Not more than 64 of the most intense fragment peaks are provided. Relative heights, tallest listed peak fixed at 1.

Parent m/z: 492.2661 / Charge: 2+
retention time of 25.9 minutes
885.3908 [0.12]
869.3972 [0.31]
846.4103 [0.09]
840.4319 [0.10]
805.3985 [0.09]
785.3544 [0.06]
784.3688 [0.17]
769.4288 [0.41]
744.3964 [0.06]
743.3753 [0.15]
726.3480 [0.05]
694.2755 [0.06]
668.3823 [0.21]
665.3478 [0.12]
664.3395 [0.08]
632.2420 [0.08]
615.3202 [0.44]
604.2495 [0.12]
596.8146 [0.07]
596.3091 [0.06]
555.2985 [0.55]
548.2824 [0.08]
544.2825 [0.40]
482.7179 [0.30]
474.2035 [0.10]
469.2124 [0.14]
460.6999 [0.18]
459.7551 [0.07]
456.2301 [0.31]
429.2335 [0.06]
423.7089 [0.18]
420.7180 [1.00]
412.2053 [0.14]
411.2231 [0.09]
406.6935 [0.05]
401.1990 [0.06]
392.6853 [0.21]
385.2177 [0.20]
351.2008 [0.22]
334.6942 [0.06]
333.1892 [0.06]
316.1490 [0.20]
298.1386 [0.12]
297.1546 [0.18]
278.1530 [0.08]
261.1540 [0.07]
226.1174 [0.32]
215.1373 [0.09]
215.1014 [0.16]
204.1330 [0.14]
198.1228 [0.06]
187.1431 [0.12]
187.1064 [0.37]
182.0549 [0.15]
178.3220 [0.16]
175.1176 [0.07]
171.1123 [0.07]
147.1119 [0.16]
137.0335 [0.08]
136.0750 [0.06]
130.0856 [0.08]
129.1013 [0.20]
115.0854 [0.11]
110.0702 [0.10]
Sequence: DVTIVGHSR 99%
Mods: none; Cleavages seen: 5 of 8; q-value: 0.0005; Order not fixed by the main ion series: D1-V2, G6-S8
Peak assignments: y1 +R at 175.1176; y4 +GHS at 456.2301; y5 +V at 555.2985; y5²⁺ at 278.1530; y6 +I at 668.3823; y6²⁺ at 334.6942; y7 +T at 769.4288; y7²⁺ at 385.2177; b2 +DV at 215.1014; b3 +T at 316.1490; b4 +I at 429.2335; b3-H2O at 298.1386; b4-H2O at 411.2231; a2 at 187.1064; immonium H at 110.0702

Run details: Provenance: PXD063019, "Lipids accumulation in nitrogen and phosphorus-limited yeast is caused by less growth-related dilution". Species listed for the study: Yarrowia lipolytica and Rhodotorula toruloides. enzyme=trypsin. The fragmentation method was HCD.